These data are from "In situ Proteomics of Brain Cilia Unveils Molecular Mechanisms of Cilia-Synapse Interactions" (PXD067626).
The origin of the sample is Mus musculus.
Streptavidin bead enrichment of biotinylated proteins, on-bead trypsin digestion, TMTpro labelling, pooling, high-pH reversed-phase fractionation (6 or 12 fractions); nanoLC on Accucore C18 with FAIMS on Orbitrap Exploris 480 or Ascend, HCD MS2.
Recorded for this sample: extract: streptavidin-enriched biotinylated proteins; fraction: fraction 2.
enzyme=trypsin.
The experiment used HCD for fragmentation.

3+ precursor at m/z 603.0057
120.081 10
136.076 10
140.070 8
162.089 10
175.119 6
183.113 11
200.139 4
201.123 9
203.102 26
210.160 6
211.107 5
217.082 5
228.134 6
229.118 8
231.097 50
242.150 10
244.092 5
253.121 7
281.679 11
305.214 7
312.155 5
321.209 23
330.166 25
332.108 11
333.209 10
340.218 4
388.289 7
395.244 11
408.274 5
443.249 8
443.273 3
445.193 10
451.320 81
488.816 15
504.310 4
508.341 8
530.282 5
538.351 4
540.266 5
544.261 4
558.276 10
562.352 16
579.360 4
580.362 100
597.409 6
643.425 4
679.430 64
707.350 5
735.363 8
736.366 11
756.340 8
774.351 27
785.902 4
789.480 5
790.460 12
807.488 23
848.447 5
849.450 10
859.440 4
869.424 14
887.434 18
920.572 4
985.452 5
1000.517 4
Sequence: TEVLSEDLLQVEK(tmtpro), probability 0.99
PTMs: a TMTpro tag on K13; Share of listed intensity explained: 73%; Precursor neutral mass: 1805.995 Da; Residues the ladder does not order: T1-E2, E6-D7
Matched peaks: 183.113 (LS-H2O internal), 200.139 (QV-CO internal), 201.123 (LS internal), 203.102 (a2), 211.107 (EV-H2O internal), 217.082 (SE internal), 228.134 (QV internal), 229.118 (EV internal), 231.097 (b2), 242.150 (LQ internal), 281.679 (y2-H2O++), 305.214 (intact tag), 312.155 (b3-H2O), 330.166 (b3), 332.108 (SED internal), 340.218 (y3++), 395.244 (y4-H2O++), 443.249 (b4), 445.193 (LSED internal), 451.320 (y1), 530.282 (b5), 562.352 (y2-H2O), 580.362 (y2), 679.430 (y3), 756.340 (b7-H2O), 774.351 (b7), 789.480 (y4-H2O), 790.460 (y4-NH3), 807.488 (y4), 859.440 (a8), 869.424 (b8-H2O), 887.434 (b8), 920.572 (y5), 1000.517 (b9)